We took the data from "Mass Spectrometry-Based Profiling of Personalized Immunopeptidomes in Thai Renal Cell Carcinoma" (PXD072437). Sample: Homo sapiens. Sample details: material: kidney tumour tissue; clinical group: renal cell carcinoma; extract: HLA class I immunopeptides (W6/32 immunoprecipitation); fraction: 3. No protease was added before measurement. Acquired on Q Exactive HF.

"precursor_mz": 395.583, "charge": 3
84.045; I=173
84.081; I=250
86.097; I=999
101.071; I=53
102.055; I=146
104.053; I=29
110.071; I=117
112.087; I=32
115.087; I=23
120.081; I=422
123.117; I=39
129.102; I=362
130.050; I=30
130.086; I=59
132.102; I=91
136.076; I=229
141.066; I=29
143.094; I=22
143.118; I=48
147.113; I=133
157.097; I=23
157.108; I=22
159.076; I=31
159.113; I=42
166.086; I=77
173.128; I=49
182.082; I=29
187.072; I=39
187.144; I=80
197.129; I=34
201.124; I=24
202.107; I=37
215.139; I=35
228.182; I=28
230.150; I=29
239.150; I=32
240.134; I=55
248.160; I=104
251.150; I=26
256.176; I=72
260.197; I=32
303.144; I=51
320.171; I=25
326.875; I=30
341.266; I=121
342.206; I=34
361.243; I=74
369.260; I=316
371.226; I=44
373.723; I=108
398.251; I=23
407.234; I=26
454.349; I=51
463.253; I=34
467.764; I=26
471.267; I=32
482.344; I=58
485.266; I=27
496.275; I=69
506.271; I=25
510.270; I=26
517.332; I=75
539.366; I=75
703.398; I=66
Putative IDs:
#1 RVLLGEGVLTK (prob. 0.50)
#2 RVLIGEGVLTK (prob. 0.50)
Mass alone cannot separate the I and L versions.
Neutral mass: 1183.727 Da
Peak annotations for the leading candidate: 147.11 = y1+, 248.16 = y2+, 361.24 = y3+, 517.33 = y5+, 703.40 = y7+, 256.18 = b2+, 369.26 = b3+, 482.34 = b4+, 539.37 = b5+, 129.10 = y1-H2O+, 130.09 = y1-NH3+, 230.15 = y2-H2O+, 239.15 = b2-NH3+, 120.08 = b2-NH3++, 228.18 = a2+, 341.27 = a3+, 454.35 = a4+, 157.10 = internal GV, 159.08 = internal GE-CO, 187.07 = internal GE, 187.14 = internal LT-CO, 197.13 = internal LT-H2O, 215.14 = internal LT, 371.23 = internal GVLT, 84.05 = Imm-E-H2O, 84.08 = Imm-K-NH3, 86.10 = Imm-L/I, 102.06 = Imm-E, 112.09 = Imm-R-NH3